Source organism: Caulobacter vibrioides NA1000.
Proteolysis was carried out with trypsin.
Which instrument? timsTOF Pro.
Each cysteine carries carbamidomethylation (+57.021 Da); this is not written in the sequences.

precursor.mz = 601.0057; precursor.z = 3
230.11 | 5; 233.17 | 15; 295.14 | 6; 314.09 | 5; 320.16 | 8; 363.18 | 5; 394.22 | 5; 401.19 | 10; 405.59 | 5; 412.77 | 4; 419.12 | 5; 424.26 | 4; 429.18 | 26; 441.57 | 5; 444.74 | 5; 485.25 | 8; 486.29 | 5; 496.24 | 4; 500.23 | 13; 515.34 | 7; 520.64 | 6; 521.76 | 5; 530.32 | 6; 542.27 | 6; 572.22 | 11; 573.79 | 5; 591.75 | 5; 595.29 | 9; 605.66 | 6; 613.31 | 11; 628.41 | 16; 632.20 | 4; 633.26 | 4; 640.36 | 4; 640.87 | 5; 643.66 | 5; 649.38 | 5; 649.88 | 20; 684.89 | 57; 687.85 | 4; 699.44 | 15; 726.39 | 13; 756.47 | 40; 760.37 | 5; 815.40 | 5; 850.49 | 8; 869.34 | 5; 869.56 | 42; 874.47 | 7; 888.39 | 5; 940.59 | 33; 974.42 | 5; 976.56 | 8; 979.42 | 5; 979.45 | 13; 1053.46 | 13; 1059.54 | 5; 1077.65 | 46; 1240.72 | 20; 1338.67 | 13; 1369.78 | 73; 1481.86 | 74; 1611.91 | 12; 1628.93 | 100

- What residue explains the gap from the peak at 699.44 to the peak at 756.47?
  Peak-to-peak difference 57.03; matches glycine (G), residue mass 57.02.

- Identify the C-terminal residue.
  Arginine, i.e. R.

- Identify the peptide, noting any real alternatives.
  TAFLAGYHALGALNIIR (prob. 0.99)

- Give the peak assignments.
  320.16 = b3, 485.25 = int YHAL, 628.41 = y5, 640.87 = y12-NH3++, 649.38 = y12++, 684.89 = y13++, 699.44 = y6, 756.47 = y7, 850.49 = y16++, 869.56 = y8, 940.59 = y9, 1077.65 = y10, 1240.72 = y11, 1481.86 = y14, 1611.91 = y15-NH3, 1628.93 = y15

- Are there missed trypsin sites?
  None present.